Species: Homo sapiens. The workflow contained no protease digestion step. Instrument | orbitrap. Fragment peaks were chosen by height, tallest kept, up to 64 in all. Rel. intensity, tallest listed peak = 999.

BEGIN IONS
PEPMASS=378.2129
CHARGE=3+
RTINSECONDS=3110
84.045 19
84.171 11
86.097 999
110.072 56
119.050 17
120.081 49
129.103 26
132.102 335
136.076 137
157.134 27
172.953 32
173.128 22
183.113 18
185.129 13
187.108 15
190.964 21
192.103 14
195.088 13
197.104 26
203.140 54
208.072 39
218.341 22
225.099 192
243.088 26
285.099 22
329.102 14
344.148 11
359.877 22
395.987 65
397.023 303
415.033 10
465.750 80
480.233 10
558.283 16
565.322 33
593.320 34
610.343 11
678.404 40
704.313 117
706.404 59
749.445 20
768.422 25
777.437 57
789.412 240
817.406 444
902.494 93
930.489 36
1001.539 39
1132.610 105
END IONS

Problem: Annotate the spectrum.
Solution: [(132.102, "y1 +I"), (203.140, "y2 +A"), (225.099, "b2 +SH"), (817.406, "b7"), (930.489, "b8 +L"), (465.750, "b8++"), (1001.539, "b9 +A"), (185.129, "y2-H2O"), (344.148, "b3-H2O"), (197.104, "a2"), (789.412, "a7"), (902.494, "a8"), (480.233, "internal-HREG"), (84.045, "immonium E-H2O"), (86.097, "immonium L/I"), (110.072, "immonium H")]

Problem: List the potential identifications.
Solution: SHHREGLLAI
Probability correct: 99%